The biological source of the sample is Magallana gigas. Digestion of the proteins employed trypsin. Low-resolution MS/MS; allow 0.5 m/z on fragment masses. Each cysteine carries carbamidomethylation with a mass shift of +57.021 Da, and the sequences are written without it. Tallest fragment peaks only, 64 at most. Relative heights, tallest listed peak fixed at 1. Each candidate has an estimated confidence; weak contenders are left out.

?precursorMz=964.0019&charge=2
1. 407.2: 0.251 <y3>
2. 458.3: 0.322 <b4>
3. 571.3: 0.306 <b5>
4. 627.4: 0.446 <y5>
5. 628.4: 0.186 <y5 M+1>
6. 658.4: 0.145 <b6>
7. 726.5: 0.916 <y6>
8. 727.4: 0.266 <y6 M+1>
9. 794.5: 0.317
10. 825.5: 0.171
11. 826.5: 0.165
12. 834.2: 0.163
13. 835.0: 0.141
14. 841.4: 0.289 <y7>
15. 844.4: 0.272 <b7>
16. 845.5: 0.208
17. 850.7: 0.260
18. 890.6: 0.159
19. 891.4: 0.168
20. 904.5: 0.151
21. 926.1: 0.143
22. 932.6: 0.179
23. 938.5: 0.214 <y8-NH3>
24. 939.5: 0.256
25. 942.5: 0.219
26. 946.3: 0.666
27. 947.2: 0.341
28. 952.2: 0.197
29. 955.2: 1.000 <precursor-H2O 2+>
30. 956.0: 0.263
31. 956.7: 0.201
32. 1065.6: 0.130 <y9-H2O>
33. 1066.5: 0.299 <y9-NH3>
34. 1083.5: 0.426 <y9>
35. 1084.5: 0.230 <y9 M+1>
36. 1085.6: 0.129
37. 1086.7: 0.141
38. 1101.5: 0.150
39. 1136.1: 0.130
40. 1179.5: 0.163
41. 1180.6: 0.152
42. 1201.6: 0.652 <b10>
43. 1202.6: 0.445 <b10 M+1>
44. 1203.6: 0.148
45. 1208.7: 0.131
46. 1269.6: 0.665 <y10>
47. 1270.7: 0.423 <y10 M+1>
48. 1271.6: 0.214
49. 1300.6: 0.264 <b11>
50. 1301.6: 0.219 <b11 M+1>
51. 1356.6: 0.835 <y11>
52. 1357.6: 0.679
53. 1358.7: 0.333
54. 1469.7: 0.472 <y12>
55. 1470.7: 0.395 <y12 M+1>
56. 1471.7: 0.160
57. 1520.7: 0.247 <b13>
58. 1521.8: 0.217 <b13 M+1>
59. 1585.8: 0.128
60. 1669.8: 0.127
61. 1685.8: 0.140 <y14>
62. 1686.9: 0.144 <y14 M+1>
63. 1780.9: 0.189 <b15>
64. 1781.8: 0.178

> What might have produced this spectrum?
KLTDLSWQNDVGYFIK
Reliability: 99%

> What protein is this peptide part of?
Uncharacterized protein (A0A8W8IVL7), residues 111 to 126; number of other genes with the same peptide: 1.

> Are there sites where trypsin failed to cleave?
1; cleavage was missed after K1.